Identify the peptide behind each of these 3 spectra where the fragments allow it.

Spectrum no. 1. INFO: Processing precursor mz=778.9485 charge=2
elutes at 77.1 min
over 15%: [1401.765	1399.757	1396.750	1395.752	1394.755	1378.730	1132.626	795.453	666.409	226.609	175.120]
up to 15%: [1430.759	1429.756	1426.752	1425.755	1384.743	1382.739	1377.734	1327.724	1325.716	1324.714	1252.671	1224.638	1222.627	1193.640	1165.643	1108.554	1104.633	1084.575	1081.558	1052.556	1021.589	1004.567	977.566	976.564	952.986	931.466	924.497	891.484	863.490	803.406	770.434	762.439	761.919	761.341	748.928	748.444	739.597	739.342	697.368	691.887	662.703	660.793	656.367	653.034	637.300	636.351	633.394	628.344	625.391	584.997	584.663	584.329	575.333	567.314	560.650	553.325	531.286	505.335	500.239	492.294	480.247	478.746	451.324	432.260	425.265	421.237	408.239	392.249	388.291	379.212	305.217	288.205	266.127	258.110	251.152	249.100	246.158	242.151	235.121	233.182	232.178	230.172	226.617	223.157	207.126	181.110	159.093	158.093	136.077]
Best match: (tmtpro)-SIQEELQHLR [almost certain, 99%]
Intensity explained: 27%
Ion assignments:
175.120,y1
666.409,y5
1132.626,b7
795.453,y6
392.249,b1
891.484,b5
408.239,y3-NH3
770.434,precursor-NH3++
1052.556,y8
633.394,b3
1165.643,y9
1004.567,b6
305.217,whole tag
924.497,y7
505.335,b2
425.265,y3
762.439,b4
379.212,internal LQH
553.325,y4
863.490,a5
500.239,internal IQEE
158.093,y1-NH3
691.887,b9++
288.205,y2
1104.633,a7
492.294,internal LQHL

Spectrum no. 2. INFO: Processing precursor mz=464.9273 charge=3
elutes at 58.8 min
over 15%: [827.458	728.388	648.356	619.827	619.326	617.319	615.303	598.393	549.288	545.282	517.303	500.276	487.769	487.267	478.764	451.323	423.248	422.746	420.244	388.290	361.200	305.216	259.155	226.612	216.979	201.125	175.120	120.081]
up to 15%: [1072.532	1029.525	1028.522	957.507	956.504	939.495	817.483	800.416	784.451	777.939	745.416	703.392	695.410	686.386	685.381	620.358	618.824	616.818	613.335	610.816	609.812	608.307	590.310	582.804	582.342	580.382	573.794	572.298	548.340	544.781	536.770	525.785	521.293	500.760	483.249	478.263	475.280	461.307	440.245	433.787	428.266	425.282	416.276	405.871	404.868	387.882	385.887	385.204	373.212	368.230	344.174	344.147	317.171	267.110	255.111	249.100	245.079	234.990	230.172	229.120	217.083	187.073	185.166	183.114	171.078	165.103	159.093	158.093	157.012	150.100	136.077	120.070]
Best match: (tmtpro)-DEVVERWR [more likely than not, 70%]; else (tmtpro)-DVEVERWR [less likely, 5%]; else anything else [less likely, 25%]
Two adjacent residues could be the other way round.
Ion assignments for the first candidate:
175.120,y1
487.267,y7++
549.288,b2
259.155,y3++
305.216,whole tag
728.388,y5-NH3
420.244,b1
361.200,y2
648.356,b3
827.458,y6-NH3
422.746,y6++
517.303,y3
500.276,y3-NH3
159.093,Imm-W
478.263,y7-H2O++
956.504,y7-NH3
344.174,y2-NH3
158.093,y1-NH3
620.358,a3
521.293,a2
745.416,y5
373.212,y5++

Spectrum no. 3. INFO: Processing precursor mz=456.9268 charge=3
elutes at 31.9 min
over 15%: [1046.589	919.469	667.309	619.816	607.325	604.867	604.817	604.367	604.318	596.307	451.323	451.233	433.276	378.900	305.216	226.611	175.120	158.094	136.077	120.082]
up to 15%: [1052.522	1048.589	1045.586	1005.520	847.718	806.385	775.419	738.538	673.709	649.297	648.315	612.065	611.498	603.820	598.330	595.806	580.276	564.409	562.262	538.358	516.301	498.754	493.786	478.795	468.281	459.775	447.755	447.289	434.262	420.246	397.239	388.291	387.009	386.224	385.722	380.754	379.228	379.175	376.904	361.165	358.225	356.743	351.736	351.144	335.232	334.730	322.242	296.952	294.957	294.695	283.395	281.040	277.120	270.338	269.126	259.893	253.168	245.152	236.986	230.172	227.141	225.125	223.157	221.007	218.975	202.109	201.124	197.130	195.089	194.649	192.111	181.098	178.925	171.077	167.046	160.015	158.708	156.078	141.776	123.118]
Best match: (tmtpro)-QLRSEFER [almost certain, 99%]
Intensity explained: 27%
Ion assignments:
175.120,y1
667.309,y5
120.082,Imm-F
305.216,whole tag
433.276,b1
451.233,y3
919.469,y7-NH3
158.094,y1-NH3
1048.589,b6-NH3
580.276,y4
806.385,y6-NH3
649.297,y5-H2O
459.775,b5++
351.736,b3++
562.262,y4-H2O

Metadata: Organism(s): Mus musculus. The study examines how protein solubility changes in mouse neocortex during aging, profiling the insoluble proteome (insolubilome) as a readout of proteostasis. Neocortex tissue fractions from mice of different ages were labelled with 18-plex TMT, pooled and fractionated, so every run contains all conditions. The sample: run type: fraction series; material: neocortex; fraction: basic pH fraction 54. The protein sample was treated with trypsin for digestion. Instrument = Orbitrap Exploris 480; fragmentation = HCD.